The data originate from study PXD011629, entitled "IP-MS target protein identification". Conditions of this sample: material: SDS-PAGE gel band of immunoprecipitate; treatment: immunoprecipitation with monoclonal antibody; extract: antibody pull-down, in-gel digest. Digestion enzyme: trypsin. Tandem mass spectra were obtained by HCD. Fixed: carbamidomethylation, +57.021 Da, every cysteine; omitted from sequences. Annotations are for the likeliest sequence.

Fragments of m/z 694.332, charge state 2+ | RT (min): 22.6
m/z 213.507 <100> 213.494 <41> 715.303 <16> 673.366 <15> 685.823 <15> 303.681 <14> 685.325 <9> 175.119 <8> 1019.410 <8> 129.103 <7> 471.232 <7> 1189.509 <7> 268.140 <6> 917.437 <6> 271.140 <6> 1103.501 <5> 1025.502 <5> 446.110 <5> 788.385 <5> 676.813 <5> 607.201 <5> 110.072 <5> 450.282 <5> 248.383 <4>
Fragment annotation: 175.119 [y1 +R], 673.366 [y6], 788.385 [y7 +D], 917.437 [y8 +E], 1103.501 [y10 +AD], 471.232 [b4], 715.303 [b6 +ED], 268.140 [b2-NH3], 685.325 [precursor-H2O²⁺], 685.823 [precursor-NH3²⁺], 271.140 [internal-AAQ]
Top hit: QRADEDVEAAQR
Estimated confidence: 90%
Formula: C54H90N20O23; Calculated monoisotopic mass: 1386.6488 Da; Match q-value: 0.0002; Protein's organism: Homo sapiens; Order not shown by the fragments: Q1-R2, A3-D4, V7-Q11